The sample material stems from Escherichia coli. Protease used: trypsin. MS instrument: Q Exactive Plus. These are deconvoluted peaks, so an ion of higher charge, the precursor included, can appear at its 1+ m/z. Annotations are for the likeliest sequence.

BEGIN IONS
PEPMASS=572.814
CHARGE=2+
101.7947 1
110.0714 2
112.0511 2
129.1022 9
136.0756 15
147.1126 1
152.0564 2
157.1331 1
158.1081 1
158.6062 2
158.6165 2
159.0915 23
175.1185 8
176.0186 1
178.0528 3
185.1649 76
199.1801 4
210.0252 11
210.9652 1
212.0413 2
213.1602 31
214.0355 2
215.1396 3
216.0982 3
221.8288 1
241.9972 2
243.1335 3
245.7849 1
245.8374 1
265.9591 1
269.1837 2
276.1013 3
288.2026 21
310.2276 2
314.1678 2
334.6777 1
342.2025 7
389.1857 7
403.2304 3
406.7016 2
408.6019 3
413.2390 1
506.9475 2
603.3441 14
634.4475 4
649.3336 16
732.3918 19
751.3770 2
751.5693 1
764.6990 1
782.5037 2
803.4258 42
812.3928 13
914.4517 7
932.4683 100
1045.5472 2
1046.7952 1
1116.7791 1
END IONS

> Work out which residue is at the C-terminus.
Arginine, R.

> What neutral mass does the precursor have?
It is 1143.613 Da, since (m/z − 1.00728) × 2 gives that value.

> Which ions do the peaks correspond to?
ion	m/z
y1	175.1185
y2	288.2026
y3	403.2304
y5	603.3441
y6	732.3918
y7	803.4258
y8	932.4683
y9	1045.5472
b2	213.1602
b3	342.2025
b4	413.2390
y8-H2O	914.4517
a2	185.1649
IE-CO internal	215.1396
IE internal	243.1335

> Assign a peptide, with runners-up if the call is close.
VIEAESLDLR - high

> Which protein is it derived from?
Translation initiation factor IF-2 (infB, P0A706), residues 757 to 766.

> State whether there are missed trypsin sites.
No missed sites.

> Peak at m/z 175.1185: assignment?
m/z 175.1185 is assigned as y1, that is, the last residue (R), charge 1+.

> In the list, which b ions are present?
b2, b3 and b4.